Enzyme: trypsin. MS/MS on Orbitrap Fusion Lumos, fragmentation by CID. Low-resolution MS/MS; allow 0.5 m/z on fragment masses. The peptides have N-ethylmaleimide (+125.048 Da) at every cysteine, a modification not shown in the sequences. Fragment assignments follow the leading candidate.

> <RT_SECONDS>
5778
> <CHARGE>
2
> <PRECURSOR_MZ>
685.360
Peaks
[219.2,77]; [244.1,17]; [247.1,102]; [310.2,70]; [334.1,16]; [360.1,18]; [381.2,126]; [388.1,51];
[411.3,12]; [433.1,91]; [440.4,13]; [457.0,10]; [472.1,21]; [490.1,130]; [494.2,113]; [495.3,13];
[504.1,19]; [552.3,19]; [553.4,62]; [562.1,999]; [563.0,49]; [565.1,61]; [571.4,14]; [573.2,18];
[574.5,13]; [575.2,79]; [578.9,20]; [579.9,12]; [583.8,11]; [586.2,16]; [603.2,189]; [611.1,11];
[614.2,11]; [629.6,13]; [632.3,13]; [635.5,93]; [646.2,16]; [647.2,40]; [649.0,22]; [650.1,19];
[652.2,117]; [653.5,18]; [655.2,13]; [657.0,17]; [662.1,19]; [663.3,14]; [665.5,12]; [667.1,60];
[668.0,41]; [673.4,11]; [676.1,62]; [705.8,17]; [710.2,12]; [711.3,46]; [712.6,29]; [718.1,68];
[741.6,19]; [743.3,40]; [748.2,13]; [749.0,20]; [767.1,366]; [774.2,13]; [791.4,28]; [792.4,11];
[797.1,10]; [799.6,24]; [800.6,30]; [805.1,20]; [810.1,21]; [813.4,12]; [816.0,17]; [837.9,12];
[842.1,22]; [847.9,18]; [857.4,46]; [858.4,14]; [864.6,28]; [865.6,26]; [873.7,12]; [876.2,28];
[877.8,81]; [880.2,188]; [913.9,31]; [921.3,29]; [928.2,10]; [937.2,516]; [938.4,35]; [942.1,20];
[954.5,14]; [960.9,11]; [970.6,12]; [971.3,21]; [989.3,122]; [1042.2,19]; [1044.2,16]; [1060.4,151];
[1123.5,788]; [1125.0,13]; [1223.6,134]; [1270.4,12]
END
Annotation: y2+ +YK (310.2), y3+ +A (381.2), y4+ +L (494.2), y5+ +A (565.1), y6+ +S (652.2), y7+ +D (767.1), y8+ +L (880.2), y9+ +G (937.2), y10+ +W (1123.5), y10++ (562.1), b2+ +VF (247.1), b3+ +W (433.1), b4+ +G (490.1), b5+ +L (603.2), b6+ +D (718.1), b8+ +SA (876.2), b9+ +L (989.3), b10+ +A (1060.4), b11+ +Y (1223.6), b4-H2O+ (472.1), b9-H2O+ (971.3), a2+ (219.2), a5+ (575.2), y4+ isotope (495.3)
Peptide: VFWGLDSALAYK
ID confidence: firm
Modifications: none; Measured neutral mass: 1368.705 Da; Order not fixed by the main ion series: V1-F2